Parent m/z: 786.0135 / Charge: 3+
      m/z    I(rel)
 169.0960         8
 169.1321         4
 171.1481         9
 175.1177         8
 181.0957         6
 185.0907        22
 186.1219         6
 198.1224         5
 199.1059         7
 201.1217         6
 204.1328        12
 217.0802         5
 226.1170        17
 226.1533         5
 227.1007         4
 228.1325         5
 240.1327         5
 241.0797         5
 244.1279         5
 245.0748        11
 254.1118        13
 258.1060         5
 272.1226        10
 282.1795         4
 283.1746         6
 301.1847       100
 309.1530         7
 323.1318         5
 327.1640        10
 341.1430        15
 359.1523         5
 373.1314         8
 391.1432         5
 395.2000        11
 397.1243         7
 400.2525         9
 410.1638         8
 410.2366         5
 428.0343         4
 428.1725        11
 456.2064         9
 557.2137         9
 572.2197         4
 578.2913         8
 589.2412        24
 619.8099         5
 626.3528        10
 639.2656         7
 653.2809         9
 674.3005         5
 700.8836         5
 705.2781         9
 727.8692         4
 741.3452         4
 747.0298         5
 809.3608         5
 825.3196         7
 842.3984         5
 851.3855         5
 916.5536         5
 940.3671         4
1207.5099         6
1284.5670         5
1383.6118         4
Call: (+42.01)-AASSSEVSEMKGVEES(+79.97)PEVPGK - highly likely, 90%
Theoretical neutral mass: 2355.0189 Da
Intensity explained: 47%
Backbone bonds with an ion: 9 of 21
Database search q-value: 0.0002
Neutral mass: 2355.019 Da
Assigned peaks: 204.1328 y2; 301.1847 y3; 400.2525 y4; 626.3528 y6; 1207.5099 y11; 185.0907 b2; 272.1226 b3; 359.1523 b4; 674.3005 b7; 186.1219 y2-H2O; 283.1746 y3-H2O; 254.1118 b3-H2O; 341.1430 b4-H2O; 428.1725 b5-H2O; 557.2137 b6-H2O; 244.1279 a3; 199.1059 internal PE-CO; 217.0802 internal SE; 227.1007 internal PE; 391.1432 internal SSSE

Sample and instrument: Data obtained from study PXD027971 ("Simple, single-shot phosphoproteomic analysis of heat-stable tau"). The study's record names Macaca mulatta and Rattus norvegicus. The proteins were cleaved with trypsin. The spectra were recorded on Q Exactive.